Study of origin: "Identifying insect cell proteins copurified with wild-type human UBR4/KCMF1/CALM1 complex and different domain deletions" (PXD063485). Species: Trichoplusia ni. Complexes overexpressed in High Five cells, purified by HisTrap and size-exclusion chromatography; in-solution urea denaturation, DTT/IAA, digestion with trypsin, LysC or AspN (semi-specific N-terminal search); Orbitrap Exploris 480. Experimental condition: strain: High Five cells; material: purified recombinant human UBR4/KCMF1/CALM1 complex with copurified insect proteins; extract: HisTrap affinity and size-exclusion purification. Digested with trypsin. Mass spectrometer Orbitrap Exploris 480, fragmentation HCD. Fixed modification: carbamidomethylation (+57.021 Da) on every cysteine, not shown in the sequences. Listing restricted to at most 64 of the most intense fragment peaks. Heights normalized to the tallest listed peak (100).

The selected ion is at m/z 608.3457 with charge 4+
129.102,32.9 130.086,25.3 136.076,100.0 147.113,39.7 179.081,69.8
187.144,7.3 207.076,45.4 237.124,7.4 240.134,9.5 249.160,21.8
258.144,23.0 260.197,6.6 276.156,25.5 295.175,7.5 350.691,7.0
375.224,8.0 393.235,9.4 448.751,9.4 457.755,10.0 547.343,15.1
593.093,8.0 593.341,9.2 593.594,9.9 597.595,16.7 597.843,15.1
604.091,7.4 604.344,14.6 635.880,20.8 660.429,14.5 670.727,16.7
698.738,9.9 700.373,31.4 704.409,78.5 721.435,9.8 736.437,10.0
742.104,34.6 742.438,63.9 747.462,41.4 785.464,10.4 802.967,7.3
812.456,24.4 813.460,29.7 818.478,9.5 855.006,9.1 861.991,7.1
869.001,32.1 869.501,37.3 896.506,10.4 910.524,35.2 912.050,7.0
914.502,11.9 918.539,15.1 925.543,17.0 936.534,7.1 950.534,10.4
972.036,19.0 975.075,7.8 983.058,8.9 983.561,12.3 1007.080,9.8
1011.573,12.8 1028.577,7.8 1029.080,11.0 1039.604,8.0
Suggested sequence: (+43.01)-YLTHRIYGLPFRTPALIVEK
Conf.: outside chance, 30%
Other contenders: none of these - favoured, 70%
Neutral mass: 2429.354 Da
Identified fragments: 129.102 y1-H2O, 130.086 y1-NH3, 136.076 immonium Y, 147.113 y1, 179.081 a1, 207.076 b1, 258.144 y2-H2O, 276.156 y2, 375.224 y3, 604.091 p-NH3++++, 604.344 p-NH3++++ isotope, 635.880 y11++, 670.727 y17+++, 704.409 y18+++, 742.104 y19+++, 742.438 y19+++ isotope, 972.036 b16++, 1028.577 b17++, 1029.080 b17++ isotope